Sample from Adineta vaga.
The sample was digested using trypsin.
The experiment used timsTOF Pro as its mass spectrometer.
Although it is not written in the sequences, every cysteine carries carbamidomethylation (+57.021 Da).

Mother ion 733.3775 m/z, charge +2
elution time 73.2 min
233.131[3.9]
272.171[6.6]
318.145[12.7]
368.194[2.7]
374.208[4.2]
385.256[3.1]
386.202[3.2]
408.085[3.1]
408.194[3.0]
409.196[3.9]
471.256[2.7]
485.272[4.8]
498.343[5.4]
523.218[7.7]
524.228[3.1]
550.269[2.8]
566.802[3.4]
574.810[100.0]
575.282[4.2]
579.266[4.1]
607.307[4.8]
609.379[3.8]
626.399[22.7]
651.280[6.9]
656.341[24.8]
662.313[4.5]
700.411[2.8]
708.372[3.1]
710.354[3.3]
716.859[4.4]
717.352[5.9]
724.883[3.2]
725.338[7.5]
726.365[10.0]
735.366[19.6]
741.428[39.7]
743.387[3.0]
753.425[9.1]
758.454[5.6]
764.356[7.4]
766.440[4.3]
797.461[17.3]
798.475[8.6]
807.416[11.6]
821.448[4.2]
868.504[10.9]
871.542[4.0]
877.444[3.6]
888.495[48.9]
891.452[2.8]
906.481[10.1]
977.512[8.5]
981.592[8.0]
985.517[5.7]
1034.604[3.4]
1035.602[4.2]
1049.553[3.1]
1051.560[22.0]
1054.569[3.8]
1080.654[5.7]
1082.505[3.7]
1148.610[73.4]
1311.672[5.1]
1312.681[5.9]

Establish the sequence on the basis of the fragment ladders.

Neutral mass 1464.740 Da (precursor m/z 733.3775, 2+).

y series, reading in from the C-terminus, initial value water plus a proton (19.018):
y2 272.171: +253.153 = a gap that fits P + R (order open)
y3 385.256: +113.085 = L/I
y4 498.343: +113.087 = L/I
y5 626.399: +128.056 = Q
y6 741.428: +115.029 = D
y7 888.495: +147.067 = F
y8 1051.560: +163.065 = Y
y9 1148.610: +97.050 = P
y10 1311.672: +163.062 = Y
Gap between the last y ion and the whole peptide (MH+): 154.08 = a gap that fits G + P (order open)

Sequence with mass gaps: [gap 154.08]YPYFDQLL[gap 253.153]. Leu and Ile weigh the same, so both are written L.

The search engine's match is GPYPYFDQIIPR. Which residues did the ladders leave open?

- GP: calculated 154.074, observed 154.08
- PR: calculated 253.154, observed 253.153
The peptide's calculated mass is 1464.740 Da.

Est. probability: 99%
Annotation: y2 272.171 | b3 318.145 | y3 385.256 | internal PYF 408.194 | y4 498.343 | internal PYFD 523.218 | y9++ 574.810 | y5 626.399 | internal PYFDQ 651.280 | y10++ 656.341 | y6 741.428 | y7 888.495 | y8 1051.560 | y9 1148.610 | y10 1311.672 | y10 13C 1312.681